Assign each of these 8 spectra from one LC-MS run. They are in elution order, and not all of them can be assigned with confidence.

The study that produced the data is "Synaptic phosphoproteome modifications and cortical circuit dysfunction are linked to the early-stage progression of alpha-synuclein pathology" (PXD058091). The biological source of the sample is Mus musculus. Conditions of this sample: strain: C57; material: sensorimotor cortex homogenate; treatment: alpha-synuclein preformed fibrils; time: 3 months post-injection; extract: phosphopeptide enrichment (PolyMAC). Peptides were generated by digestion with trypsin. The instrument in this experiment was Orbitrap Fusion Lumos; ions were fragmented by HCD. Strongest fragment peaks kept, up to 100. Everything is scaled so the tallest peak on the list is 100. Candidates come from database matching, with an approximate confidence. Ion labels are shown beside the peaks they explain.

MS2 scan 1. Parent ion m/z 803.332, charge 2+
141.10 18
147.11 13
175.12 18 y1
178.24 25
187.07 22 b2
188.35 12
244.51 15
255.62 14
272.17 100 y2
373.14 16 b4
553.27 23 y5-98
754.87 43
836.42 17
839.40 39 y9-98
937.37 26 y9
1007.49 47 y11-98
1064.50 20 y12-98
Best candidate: ADADAGPAGGTAPDS[Phospho]PR
Match confidence: confident

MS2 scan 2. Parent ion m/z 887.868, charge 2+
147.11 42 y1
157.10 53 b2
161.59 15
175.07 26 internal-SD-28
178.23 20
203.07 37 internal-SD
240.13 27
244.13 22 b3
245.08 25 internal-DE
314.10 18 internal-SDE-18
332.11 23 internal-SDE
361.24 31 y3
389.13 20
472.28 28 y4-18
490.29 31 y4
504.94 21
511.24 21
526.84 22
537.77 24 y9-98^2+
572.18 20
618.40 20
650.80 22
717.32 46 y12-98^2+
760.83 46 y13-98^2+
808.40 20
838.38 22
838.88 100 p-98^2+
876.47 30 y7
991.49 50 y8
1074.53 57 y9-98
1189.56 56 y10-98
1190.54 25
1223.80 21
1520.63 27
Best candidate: GVSDEDT[Phospho]DEEKETLK
Match confidence: confident

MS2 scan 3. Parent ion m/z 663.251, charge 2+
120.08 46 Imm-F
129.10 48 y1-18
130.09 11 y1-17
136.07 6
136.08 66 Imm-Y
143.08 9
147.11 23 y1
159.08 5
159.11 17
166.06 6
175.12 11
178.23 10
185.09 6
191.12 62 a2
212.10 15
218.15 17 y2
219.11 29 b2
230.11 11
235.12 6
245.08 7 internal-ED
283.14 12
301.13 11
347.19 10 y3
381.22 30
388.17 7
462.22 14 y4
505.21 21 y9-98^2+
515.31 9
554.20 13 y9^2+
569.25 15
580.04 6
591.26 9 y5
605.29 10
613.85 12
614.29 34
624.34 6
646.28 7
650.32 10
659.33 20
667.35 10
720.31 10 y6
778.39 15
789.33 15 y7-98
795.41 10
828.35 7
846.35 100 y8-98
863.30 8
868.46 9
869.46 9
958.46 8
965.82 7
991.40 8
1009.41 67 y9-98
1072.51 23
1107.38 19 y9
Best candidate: AFYGS[Phospho]EEDEAK
Match confidence: confident

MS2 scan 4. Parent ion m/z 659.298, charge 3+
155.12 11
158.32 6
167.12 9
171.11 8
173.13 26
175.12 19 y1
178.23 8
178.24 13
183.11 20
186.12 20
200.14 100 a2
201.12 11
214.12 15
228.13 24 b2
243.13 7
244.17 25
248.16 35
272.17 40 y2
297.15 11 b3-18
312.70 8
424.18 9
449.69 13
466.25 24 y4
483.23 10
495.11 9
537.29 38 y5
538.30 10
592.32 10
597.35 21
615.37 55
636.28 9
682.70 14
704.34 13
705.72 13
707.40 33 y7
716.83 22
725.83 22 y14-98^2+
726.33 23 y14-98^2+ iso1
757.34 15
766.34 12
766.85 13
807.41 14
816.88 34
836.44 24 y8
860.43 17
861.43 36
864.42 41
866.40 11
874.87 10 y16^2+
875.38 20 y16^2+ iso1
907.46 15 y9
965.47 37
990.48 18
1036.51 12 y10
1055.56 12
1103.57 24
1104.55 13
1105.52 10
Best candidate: NISLS[Phospho]SEEEAEGLAGHPR
Match confidence: tentative
Runners-up: NISLSS[Phospho]EEEAEGLAGHPR [doubtful]; NIS[Phospho]LSSEEEAEGLAGHPR [doubtful]
The doubt is over which residue is modified.

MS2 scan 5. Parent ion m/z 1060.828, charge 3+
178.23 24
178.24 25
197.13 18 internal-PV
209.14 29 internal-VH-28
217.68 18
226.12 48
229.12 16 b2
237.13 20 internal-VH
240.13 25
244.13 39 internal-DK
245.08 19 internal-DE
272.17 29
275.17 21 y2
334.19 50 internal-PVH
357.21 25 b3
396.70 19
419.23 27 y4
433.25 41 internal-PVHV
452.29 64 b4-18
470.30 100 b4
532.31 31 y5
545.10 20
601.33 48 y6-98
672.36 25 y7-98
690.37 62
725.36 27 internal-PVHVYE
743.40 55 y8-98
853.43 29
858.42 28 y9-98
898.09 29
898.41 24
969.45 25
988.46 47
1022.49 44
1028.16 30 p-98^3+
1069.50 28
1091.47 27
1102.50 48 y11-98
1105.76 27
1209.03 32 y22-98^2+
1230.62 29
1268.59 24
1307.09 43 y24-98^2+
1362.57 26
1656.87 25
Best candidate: LDKLPVHVYEVDEEADKDEDAAS[Phospho]LGSQK
Match confidence: fairly confident

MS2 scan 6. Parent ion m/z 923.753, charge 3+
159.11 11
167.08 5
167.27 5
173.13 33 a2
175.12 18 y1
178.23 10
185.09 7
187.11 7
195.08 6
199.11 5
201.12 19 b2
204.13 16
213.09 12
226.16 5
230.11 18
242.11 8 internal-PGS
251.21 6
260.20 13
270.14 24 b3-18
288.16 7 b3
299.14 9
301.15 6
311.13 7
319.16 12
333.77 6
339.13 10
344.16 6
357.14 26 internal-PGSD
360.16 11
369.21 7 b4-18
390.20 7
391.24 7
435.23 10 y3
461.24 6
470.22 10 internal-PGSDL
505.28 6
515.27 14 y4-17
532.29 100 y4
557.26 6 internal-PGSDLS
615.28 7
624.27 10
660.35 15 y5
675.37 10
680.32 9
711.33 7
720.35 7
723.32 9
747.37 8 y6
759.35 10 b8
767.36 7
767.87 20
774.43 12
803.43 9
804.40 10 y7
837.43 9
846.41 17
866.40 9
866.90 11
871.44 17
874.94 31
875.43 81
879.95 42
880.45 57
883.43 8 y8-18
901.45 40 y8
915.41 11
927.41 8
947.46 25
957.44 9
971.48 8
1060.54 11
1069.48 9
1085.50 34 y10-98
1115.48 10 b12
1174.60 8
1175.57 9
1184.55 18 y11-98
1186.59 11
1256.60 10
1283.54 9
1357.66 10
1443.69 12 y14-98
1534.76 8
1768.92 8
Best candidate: TVSVEGDAPGSDLSTAVDS[Phospho]PGSQPPYR
Match confidence: fairly confident

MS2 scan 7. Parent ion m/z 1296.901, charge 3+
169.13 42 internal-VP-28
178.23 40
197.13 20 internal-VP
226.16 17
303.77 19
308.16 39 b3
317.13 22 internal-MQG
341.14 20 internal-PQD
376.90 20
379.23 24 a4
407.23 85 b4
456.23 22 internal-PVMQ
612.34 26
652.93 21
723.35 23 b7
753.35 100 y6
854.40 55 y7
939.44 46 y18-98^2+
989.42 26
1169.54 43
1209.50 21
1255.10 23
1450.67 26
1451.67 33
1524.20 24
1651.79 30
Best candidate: [Gln->pyro-Glu]-QVPVMQGAGMQGASMQGGSQPGGFS[Phospho]PGQSQVTPQDHEK
Match confidence: tentative

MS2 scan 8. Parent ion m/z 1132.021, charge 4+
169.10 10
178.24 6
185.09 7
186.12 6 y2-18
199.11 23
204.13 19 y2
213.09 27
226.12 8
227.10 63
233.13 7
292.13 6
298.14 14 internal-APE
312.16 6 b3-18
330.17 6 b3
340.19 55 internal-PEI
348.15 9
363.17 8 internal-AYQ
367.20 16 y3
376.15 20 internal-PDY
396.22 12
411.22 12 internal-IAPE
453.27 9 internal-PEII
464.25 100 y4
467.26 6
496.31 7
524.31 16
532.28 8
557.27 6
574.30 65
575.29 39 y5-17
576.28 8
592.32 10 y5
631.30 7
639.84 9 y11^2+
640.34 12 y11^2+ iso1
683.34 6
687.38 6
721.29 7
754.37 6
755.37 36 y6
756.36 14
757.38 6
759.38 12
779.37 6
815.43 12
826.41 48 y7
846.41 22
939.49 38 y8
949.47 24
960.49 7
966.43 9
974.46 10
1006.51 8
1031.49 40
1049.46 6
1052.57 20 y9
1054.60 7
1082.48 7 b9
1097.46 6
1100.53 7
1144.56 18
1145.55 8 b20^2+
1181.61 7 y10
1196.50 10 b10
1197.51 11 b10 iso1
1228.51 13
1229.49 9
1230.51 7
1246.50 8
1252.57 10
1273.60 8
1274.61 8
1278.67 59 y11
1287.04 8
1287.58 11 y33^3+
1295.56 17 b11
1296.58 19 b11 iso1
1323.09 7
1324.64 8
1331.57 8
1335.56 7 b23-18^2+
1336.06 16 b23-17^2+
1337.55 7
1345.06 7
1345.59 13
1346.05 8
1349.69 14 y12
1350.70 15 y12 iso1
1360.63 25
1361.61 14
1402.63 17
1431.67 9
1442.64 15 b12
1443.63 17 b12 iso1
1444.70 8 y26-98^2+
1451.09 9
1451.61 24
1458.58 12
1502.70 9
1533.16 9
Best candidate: ITDFGMC[Carbamidomethyl]KENVFPGSTTRTFC[Carbamidomethyl]GT[Phospho]PDYIAPEIIAYQPYGK
Match confidence: tentative
Runners-up: ITDFGMC[Carbamidomethyl]KENVFPGS[Phospho]TTRTFC[Carbamidomethyl]GTPDYIAPEIIAYQPYGK [doubtful]; ITDFGMC[Carbamidomethyl]KENVFPGSTTRT[Phospho]FC[Carbamidomethyl]GTPDYIAPEIIAYQPYGK [doubtful]; ITDFGMC[Carbamidomethyl]KENVFPGST[Phospho]TRTFC[Carbamidomethyl]GTPDYIAPEIIAYQPYGK [doubtful]
The doubt is over which residue is modified.